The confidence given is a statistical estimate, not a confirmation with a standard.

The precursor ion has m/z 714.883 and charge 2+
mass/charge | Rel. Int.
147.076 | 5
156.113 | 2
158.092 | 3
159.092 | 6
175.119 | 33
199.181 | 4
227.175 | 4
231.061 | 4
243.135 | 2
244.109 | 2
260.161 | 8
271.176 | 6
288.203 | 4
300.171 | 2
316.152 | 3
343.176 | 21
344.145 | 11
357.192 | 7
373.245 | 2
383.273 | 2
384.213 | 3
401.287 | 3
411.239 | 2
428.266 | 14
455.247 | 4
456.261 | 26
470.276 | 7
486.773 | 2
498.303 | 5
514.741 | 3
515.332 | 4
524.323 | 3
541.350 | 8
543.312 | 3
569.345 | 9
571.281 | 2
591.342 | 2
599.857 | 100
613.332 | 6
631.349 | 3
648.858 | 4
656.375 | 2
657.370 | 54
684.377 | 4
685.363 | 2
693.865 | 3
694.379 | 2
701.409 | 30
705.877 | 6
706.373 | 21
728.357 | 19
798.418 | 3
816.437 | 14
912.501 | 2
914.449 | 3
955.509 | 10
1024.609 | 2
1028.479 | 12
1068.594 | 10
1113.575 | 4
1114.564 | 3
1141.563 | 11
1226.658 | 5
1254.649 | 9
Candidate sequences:
1. DDILRDWNLIR, very strong
Mods: none
Formula: C63H101N19O19
Theoretical neutral mass: 1427.7521 Da
Explained intensity: 73%
Precursor neutral mass: 1427.751 Da
Residues the ladder does not order: none
Matched peaks: 599.857 y9^2+, 657.370 y10^2+, 175.119 y1, 701.409 y5, 706.373 precursor-17^2+, 728.357 b6, 816.437 y6, 1028.479 b8, 1141.563 b9, 344.145 b3, 955.509 y7-17, 1068.594 y8-17, 1254.649 b10, 159.092 immonium W, 705.877 precursor-18^2+, 613.332 b5, 271.176 y2-17, 1226.658 a10, 498.303 y4-17, 231.061 b2, 684.377 y5-17, 1113.575 a9, 288.203 y2, 227.175 IL internal, 515.332 y4, 648.858 y10-17^2+, 199.181 IL-28 internal, 316.152 a3, 401.287 y3, 158.092 y1-17, 543.312 y8^2+, 514.741 b8^2+, 571.281 b9^2+, 591.342 y9-17^2+, 486.773 y7^2+

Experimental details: Sample details: run type: standard. Fragmentation | HCD. No biological sample was used; the peptides were synthesised.